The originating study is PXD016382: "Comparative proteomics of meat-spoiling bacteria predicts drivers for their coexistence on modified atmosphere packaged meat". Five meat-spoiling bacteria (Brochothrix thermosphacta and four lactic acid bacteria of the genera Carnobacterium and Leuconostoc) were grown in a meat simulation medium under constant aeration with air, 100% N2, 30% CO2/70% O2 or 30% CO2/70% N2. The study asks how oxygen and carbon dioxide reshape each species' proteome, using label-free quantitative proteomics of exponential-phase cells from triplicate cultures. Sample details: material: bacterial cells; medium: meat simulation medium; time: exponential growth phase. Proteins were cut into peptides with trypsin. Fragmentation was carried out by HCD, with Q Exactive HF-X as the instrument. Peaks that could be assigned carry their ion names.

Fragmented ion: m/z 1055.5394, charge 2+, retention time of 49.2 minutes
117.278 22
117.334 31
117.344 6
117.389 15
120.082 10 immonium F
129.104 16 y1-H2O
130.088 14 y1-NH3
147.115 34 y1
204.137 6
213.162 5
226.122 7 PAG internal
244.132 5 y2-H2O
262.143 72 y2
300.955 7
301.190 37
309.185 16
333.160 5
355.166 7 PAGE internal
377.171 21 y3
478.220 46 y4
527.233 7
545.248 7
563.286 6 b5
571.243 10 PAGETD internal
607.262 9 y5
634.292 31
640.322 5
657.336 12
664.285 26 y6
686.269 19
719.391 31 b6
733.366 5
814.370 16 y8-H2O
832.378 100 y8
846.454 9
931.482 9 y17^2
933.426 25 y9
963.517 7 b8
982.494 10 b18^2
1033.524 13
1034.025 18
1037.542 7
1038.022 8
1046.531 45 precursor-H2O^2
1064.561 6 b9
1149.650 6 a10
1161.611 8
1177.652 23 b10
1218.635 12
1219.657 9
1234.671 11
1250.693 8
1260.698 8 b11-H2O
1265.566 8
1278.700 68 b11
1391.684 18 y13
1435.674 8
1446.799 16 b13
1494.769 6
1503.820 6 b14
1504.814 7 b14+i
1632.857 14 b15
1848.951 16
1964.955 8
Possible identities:
- FTSNLRPFTLTPAGETDDK, 99%
Elemental formula: C93H144N24O32
Theoretical neutral mass: 2109.0378 Da
Precursor mass error: +12.5 ppm
Share of listed intensity explained: 64%
Backbone bonds with an ion: 13 of 18
Measured neutral mass: 2109.064 Da